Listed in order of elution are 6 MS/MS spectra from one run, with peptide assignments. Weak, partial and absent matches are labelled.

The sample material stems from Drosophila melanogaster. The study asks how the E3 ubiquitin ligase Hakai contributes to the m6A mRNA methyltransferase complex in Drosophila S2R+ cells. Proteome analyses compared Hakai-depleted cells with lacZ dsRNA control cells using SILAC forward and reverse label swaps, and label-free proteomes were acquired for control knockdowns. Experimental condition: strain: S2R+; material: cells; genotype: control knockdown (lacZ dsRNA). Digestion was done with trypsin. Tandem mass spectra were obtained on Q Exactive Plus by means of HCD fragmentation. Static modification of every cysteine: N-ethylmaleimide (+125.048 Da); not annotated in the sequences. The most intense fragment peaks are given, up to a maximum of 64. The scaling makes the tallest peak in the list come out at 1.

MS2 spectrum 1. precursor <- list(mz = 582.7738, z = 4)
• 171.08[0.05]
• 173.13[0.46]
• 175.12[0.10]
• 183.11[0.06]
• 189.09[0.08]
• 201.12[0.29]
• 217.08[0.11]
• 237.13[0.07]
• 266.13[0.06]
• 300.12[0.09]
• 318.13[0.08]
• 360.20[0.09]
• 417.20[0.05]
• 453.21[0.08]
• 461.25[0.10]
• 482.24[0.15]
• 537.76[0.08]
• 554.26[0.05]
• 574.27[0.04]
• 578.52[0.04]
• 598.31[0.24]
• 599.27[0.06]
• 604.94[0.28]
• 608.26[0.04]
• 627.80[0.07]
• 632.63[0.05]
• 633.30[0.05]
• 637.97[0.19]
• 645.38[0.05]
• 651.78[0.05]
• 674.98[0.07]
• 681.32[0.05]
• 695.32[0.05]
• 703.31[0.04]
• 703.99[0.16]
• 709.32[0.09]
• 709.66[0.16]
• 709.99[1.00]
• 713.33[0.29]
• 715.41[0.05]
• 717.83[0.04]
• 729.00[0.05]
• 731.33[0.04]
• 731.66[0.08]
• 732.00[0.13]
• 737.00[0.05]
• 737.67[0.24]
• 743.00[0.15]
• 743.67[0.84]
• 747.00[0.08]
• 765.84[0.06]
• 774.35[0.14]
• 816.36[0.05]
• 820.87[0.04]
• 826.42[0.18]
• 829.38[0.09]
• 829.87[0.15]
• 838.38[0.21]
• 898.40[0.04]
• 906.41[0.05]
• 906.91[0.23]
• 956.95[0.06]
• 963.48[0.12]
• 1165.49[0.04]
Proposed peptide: unknown

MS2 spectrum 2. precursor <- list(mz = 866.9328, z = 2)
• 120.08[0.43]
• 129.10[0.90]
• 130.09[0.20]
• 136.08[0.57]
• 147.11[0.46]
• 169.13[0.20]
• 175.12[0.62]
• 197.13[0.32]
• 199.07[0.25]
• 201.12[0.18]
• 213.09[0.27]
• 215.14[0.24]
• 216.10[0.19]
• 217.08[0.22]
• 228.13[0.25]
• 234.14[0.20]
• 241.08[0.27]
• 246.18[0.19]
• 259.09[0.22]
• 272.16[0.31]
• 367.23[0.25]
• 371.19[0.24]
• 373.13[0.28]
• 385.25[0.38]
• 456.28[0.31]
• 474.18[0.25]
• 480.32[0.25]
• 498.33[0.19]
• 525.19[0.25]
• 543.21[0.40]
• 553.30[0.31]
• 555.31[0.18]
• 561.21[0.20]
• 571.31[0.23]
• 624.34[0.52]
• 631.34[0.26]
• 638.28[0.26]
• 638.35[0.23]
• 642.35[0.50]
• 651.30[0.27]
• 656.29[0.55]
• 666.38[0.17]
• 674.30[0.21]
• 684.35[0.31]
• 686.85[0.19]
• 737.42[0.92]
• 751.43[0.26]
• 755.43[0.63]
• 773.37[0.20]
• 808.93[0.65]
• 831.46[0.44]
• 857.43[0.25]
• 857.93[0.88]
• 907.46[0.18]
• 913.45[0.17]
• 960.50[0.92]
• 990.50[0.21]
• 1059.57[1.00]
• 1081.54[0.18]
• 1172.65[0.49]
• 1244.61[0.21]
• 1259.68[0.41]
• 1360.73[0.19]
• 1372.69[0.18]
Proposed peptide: [+42.0106]-SENTSLVESLNAAEVK [fairly confident]
Modifications: acetylation on the N-terminus
Theoretical neutral mass: 1731.8527 Da
Error: -0.9 ppm
Backbone bonds with an ion: 10 of 15
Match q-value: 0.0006
Protein's organism: Drosophila melanogaster
Order not shown by the fragments: S1-E2, S9-L10, N11-E14
Annotated peaks: 1059.57 (y10); 960.50 (y9); 129.10 (y1-H2O); 857.93 (parent-H2O++); 656.29 (b6-H2O); 1172.65 (y11); 147.11 (y1); 831.46 (y8); 1259.68 (y12); 543.21 (b5-H2O); 373.13 (b3); 241.08 (b2-H2O); 631.34 (y6); 474.18 (b4); 371.19 (int AAEV); 259.09 (b2); 674.30 (b6); 130.09 (y1-NH3); 561.21 (b5); 773.37 (b7); 246.18 (y2); 1360.73 (y13)

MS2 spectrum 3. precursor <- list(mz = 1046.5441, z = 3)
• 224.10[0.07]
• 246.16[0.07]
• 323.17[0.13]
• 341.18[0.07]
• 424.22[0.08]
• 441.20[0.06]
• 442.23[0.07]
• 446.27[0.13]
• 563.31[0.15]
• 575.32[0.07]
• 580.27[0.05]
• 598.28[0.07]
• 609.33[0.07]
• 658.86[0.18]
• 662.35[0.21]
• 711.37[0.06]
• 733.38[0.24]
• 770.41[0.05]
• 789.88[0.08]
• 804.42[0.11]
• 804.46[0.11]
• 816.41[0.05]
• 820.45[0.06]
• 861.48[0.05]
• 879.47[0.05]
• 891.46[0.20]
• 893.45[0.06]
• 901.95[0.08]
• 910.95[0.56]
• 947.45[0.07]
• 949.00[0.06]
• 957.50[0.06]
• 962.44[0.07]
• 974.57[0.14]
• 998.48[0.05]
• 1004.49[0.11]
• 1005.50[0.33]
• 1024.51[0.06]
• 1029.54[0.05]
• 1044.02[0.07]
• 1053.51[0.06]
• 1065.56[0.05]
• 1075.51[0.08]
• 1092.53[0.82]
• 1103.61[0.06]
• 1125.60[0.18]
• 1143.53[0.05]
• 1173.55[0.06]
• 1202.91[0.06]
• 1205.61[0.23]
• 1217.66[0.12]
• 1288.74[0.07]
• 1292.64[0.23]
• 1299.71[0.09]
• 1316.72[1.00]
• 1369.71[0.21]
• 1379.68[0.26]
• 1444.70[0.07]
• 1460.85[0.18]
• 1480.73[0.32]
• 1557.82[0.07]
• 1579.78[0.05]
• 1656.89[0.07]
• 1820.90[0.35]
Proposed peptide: KLGSTFGIGIENVPGSVTSSISNSAASESLAR as its M+1 isotope [confident]
Modifications: none
Theoretical neutral mass: 3135.6048 Da
Backbone bonds with an ion: 20 of 31
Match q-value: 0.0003
Protein's organism: Drosophila melanogaster
Order not shown by the fragments: K1-I8, P14-S16, S29-L30, A31-R32
Annotated peaks: 1316.72 (b13); 1092.53 (y11); 910.95 (y19++); 1820.90 (y19); 1005.50 (y10); 1480.73 (y15); 1379.68 (y14); 733.38 (y7); 1205.61 (y12); 1292.64 (y13); 662.35 (y6); 891.46 (y9); 658.86 (b13++); 974.57 (b10); 446.27 (y4); 1217.66 (b12); 804.46 (b8); 804.42 (y8); 1075.51 (y11-NH3); 901.95 (y19-H2O++); 341.18 (int VPGS); 442.23 (int PGSVT); 575.32 (y5); 1656.89 (b17); 246.16 (y2); 1557.82 (b16); 609.33 (b12++); 820.45 (b17-NH3++); 957.50 (b20-H2O++); 1103.61 (b11); 879.47 (b18++); 861.48 (b9); 1579.78 (y16); 770.41 (b16-H2O++)

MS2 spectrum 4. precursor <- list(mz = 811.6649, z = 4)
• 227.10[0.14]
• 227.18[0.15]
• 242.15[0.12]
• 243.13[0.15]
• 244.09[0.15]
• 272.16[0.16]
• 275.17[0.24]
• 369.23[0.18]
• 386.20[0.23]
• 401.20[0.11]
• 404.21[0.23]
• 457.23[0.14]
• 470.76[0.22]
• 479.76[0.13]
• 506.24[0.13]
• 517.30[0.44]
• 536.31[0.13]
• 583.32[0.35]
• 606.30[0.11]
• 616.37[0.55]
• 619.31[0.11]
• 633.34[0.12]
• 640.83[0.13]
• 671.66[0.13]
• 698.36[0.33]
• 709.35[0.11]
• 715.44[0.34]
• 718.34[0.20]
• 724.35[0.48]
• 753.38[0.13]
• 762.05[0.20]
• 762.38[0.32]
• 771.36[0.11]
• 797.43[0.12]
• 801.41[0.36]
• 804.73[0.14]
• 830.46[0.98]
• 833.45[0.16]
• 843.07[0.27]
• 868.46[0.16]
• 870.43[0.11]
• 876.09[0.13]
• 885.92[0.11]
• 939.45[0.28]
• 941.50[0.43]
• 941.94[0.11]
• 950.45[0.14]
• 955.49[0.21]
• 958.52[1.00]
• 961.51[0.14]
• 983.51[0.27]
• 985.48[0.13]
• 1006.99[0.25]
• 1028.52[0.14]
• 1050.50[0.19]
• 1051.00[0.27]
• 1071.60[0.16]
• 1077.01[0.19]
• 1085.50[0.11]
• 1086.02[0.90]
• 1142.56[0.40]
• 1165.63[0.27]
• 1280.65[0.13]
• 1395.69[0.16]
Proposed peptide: SAIENGN[+0.9840]GKHEPHIKDIEEAIQDVVLEQK as its M+2 isotope [tentative]; or SAIEN[+0.9840]GNGKHEPHIKDIEEAIQDVVLEQK as its M+2 isotope [tentative]
Annotated peaks (first sequence): 958.52 (y8); 830.46 (y7); 1086.02 (b20++); 616.37 (y5); 724.35 (b20+++); 517.30 (y4); 941.50 (y8-NH3); 1142.56 (b21++); 715.44 (y6); 762.38 (b21+++ isotope); 1051.00 (b19++ isotope); 843.07 (b23+++); 275.17 (y2); 386.20 (y3-H2O); 404.21 (y3); 470.76 (y8-H2O++); 762.05 (b21+++); 1050.50 (b19++); 1077.01 (b20-H2O++); 1071.60 (y9); 833.45 (y21+++); 272.16 (b3); 244.09 (int EN); 243.13 (int IE); 1028.52 (y27+++); 227.10 (int EP); 804.73 (b22+++); 479.76 (y8++); 876.09 (b24+++); 536.31 (y9++); 242.15 (int IQ); 401.20 (b4)

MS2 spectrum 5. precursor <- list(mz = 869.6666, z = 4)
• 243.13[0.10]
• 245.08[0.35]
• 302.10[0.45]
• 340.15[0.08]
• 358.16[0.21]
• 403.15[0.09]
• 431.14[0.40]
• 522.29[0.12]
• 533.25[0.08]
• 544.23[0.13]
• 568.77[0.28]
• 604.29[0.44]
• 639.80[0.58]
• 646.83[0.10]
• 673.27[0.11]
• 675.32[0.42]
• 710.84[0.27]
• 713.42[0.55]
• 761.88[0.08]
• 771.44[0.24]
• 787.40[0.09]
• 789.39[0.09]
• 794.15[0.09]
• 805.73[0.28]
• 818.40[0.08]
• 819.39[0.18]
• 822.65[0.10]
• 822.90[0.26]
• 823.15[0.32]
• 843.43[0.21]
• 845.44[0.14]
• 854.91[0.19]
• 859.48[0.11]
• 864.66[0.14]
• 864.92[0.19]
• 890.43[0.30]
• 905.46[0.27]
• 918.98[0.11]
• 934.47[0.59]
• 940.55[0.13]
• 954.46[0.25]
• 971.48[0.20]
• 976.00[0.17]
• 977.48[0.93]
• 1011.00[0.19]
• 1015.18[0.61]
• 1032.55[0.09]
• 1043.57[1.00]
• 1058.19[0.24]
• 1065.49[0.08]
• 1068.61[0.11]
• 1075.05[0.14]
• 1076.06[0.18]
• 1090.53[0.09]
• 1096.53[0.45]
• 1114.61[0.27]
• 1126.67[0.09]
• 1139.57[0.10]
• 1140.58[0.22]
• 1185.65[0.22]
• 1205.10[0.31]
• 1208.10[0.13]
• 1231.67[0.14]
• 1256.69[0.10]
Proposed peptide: DADELESWIHEKLQAASEESYRDPTNLQAK as its M+2 isotope [confident]
Modifications: none
Theoretical neutral mass: 3472.6383 Da
Backbone bonds with an ion: 17 of 29
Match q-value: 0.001
Protein's organism: Drosophila melanogaster
Order not shown by the fragments: D1-A2, S17-E19, S20-D23, P24-K30
Annotated peaks: 977.48 (y25+++); 1015.18 (y26+++); 934.47 (y24+++); 302.10 (b3); 1096.53 (y28+++); 431.14 (b4); 245.08 (int DE); 823.15 (y28++++ 2nd isotope); 890.43 (y16++); 805.73 (y21+++); 905.46 (y23+++); 822.90 (y28++++ isotope); 954.46 (y17++); 1058.19 (y27+++); 771.44 (y7); 358.16 (int DEL); 843.43 (y22+++); 854.91 (y15++); 1011.00 (y18++); 864.92 (parent-NH3++++); 819.39 (y14++); 864.66 (parent-H2O++++); 1075.05 (y19++); 1208.10 (y21++); 544.23 (b5); 673.27 (b6); 822.65 (y28++++); 646.83 (y11++); 243.13 (int EL); 1139.57 (y20++); 403.15 (a4); 340.15 (int DEL-H2O)

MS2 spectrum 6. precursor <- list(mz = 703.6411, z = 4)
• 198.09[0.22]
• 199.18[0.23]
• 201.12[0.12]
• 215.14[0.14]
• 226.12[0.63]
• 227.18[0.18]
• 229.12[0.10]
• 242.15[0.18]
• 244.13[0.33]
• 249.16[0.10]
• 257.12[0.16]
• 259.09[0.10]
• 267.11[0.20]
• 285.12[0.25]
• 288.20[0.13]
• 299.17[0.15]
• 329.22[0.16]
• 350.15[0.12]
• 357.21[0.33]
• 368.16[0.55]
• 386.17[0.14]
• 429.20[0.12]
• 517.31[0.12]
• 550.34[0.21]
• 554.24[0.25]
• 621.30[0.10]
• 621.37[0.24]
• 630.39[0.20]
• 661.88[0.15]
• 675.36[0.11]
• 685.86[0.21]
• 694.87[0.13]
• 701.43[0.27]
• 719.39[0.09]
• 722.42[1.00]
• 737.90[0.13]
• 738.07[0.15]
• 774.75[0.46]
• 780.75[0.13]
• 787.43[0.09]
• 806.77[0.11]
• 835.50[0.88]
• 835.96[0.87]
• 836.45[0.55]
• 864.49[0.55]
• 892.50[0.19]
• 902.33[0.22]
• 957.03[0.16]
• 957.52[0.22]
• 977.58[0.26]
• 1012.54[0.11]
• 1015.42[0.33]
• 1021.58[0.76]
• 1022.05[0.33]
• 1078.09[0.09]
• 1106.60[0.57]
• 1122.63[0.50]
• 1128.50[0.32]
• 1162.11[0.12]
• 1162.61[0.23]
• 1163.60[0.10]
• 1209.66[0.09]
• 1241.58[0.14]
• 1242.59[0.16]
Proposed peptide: GSVIIQGLEEIPVHSKDDVYKLLEK as its M+2 isotope [fairly confident]
Modifications: none
Theoretical neutral mass: 2808.5273 Da
Backbone bonds with an ion: 10 of 24
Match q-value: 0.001
Protein's organism: Drosophila melanogaster
Order not shown by the fragments: G1-V3, L8-E9, H14-K25
Annotated peaks: 835.96 (y14++); 226.12 (b3-H2O); 1106.60 (y19++); 357.21 (b4); 244.13 (b3); 1162.61 (y20-NH3++ isotope); 957.52 (y16++ isotope); 892.50 (y15++); 329.22 (a4); 957.03 (y16++); 299.17 (int IQG); 738.07 (y19+++); 737.90 (y12++); 780.75 (y20+++); 1162.11 (y20-NH3++); 429.20 (int GLEE); 1012.54 (y17-H2O++); 787.43 (y13++); 1078.09 (y18++)